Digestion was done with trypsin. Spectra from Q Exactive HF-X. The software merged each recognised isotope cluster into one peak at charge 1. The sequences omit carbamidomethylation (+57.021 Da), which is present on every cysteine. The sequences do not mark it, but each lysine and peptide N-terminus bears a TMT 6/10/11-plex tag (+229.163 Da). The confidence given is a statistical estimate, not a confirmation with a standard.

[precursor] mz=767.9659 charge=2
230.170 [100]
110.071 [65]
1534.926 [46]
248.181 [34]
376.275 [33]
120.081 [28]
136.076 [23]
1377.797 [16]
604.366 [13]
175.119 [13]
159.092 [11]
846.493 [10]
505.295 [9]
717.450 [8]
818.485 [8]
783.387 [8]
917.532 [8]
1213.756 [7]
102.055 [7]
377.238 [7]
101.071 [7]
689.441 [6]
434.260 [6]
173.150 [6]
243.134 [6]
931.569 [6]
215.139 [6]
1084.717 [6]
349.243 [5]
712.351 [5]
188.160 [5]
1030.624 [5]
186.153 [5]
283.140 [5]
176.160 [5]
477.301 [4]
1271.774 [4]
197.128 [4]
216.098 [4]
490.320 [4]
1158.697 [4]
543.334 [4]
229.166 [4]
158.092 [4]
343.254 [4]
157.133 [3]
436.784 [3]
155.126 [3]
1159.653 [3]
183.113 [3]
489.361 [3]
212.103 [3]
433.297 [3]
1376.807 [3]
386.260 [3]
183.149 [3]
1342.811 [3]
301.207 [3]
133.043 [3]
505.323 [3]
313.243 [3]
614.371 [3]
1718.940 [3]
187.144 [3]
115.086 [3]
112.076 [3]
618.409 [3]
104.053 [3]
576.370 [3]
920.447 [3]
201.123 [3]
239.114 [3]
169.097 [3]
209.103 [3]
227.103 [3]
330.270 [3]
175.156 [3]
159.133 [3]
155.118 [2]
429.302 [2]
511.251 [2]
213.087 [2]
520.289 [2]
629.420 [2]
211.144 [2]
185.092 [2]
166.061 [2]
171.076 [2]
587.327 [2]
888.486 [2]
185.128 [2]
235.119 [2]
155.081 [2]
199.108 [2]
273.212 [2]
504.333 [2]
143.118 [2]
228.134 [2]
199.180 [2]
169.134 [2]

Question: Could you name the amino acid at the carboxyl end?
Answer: Lysine [K].

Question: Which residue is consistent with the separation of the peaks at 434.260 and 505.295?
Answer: The spacing comes out at 71.035. That corresponds to alanine (A), residue mass 71.037.

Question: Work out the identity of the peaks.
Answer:
102.055,imm E
120.081,imm F
228.134,internal GAV
230.170,whole tag
349.243,a1
376.275,y1
377.238,b1
434.260,b2
477.301,a3
505.295,b3
505.323,y2
576.370,a4
604.366,b4
618.409,y3
689.441,y4
717.450,b5
818.485,y5
846.493,b6
917.532,b7
931.569,y6
1030.624,b8
1158.697,y9
1159.653,b9
1534.926,parent

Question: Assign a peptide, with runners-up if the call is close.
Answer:
#1 FGAVLEALEK | 99%

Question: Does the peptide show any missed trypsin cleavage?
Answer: Count: 0.

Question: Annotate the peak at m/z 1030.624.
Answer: That peak, m/z 1030.624, is b8: the first 8 residues (FGAVLEAL), charge 1+.

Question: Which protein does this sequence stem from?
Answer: Coiled-coil and C2 domain-containing protein 1B (CC2D1B, Q5T0F9), residues 316 to 325.